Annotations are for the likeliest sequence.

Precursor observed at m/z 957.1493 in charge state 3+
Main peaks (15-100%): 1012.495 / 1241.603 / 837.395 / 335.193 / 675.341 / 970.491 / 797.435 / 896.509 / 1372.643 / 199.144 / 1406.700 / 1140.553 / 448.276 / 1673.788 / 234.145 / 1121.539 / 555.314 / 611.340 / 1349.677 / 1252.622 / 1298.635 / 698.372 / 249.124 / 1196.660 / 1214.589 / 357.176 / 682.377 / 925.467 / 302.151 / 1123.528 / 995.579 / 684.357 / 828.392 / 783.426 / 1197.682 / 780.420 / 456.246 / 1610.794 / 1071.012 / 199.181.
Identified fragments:
234.145: y2
335.193: y3
448.276: y4
611.340: y5
682.377: y6
925.467: y8
1012.495: y9
1140.553: y10
1241.603: y11
1372.643: y12
1673.788: y15
837.395: y15^2
199.144: b2
555.314: b5
797.435: b7
896.509: b8
995.579: b9
1196.660: b11
1123.528: y10-NH3
828.392: y15-H2O^2
780.420: b7-NH3
302.151: internal PGF
357.176: internal INE
456.246: internal VINE
Match: VVINELEVVNSPGFMTQSQDAYLTSK - 0.98
Modified residues: none
Molecular formula: C126H201N31O43S
Cleavages seen: 16 of 25
From protein: BON domain-containing protein (H16_A3577, Q0K5T6)
Neutral mass: 2868.426 Da
Residues whose order the peaks leave open: I3-E5, L6-E7, N10-S11, P12-F14, Q19-D20, S25-K26

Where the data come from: The sample was sourced from Cupriavidus necator H16. Sample details: strain: H16 (DSM 428); genome: GCA_000009285.2; material: whole cells; setting: chemostat steady state; medium: minimal medium, ammonium limitation (fructose carbon source); dilution rate: 0.25 per hour. Enzyme: trypsin. Spectra were acquired by HCD fragmentation; the instrument was Q Exactive HF.